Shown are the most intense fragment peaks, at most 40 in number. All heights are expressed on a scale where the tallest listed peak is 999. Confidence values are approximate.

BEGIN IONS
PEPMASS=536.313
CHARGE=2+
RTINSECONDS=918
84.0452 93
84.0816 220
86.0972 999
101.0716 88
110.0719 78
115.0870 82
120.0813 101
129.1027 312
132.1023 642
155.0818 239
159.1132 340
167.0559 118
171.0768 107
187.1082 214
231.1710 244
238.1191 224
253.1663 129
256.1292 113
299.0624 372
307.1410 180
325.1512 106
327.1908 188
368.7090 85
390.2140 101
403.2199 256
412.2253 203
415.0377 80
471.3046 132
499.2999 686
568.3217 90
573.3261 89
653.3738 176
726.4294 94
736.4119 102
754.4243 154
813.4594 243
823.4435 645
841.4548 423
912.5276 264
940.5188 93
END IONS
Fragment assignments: {"132.1023": "y1 +L", "231.1710": "y2 +V", "573.3261": "y6", "499.2999": "b4", "653.3738": "b6 +PG", "327.1908": "b6++", "754.4243": "b7 +T", "841.4548": "b8 +S", "940.5188": "b9 +V", "253.1663": "b2-NH3", "736.4119": "b7-H2O", "368.7090": "b7-H2O++", "823.4435": "b8-H2O", "412.2253": "b8-H2O++", "471.3046": "a4", "726.4294": "a7", "813.4594": "a8", "912.5276": "a9", "155.0818": "int PG", "159.1132": "int SV-CO", "187.1082": "int SV", "238.1191": "int PGT-H2O", "256.1292": "int PGT", "84.0452": "immonium Q-NH3", "86.0972": "immonium L/I", "101.0716": "immonium Q"}
Best hit: LRTQPGTSVL
Match confidence: very high
Mods: none; Molecular formula: C46H82N14O15; Calculated mass: 1070.6084 Da; Share of listed intensity explained: 76%; Cleavages seen: 5 of 9; Species: Nitrospira moscoviensis

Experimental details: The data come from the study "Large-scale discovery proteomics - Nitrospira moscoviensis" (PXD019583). Sample organism: Nitrospira moscoviensis. Sample details: strain: M-1; genome: NZ_CP011801.1; material: cells; medium: NOB mineral salts medium with nitrite; setting: membrane bioreactor, steady state; extract: membrane protein fraction (DDM solubilised). Proteins were digested with chymotrypsin. The instrument was Q Exactive.